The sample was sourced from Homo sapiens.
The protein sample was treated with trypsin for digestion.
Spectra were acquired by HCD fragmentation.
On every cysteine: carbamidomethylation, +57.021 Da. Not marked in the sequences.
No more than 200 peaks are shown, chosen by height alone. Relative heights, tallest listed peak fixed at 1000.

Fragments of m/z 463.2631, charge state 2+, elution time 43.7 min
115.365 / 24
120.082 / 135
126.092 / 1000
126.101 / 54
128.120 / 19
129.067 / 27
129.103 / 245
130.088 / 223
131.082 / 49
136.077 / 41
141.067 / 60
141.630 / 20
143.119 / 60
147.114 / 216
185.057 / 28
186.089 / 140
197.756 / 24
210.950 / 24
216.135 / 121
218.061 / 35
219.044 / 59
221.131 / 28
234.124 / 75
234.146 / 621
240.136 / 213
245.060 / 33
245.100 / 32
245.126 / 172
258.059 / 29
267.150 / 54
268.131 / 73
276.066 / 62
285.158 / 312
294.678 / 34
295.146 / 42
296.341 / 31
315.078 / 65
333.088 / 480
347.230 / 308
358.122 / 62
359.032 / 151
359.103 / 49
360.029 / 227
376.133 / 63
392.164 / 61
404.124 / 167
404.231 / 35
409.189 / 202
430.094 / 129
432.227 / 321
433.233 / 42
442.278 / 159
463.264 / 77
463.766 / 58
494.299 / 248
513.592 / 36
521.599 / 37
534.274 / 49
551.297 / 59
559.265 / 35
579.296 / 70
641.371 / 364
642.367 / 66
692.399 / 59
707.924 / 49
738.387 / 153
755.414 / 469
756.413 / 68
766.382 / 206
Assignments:
- 120.08: imm. F
- 129.10: y1-H2O
- 130.09: y1-NH3
- 143.12: a1
- 147.11: y1
- 216.14: y2-H2O
- 234.15: y2
- 267.15: b2-H2O
- 268.13: b2-NH3
- 285.16: b2
- 295.15: internal FF
- 347.23: y3
- 404.23: a3
- 409.19: internal NFF
- 432.23: b3
- 433.23: b3 isotope
- 463.26: precursor++
- 463.77: precursor++ isotope
- 494.30: y4
- 551.30: a4
- 579.30: b4
- 641.37: y5
- 738.39: y6-NH3
- 755.41: y6
- 756.41: y6 isotope
Suggested sequence: [Acetyl]-KNFFLSK
Probability: 0.99
Close rivals: none
Modified residues: acetylation on the N-terminus
Molecular formula: C45H68N10O11
Theoretical neutral mass: 924.5069 Da
Precursor error: +5.1 ppm
Share of listed intensity explained: 51%
Organism: Homo sapiens
Measured neutral mass: 924.512 Da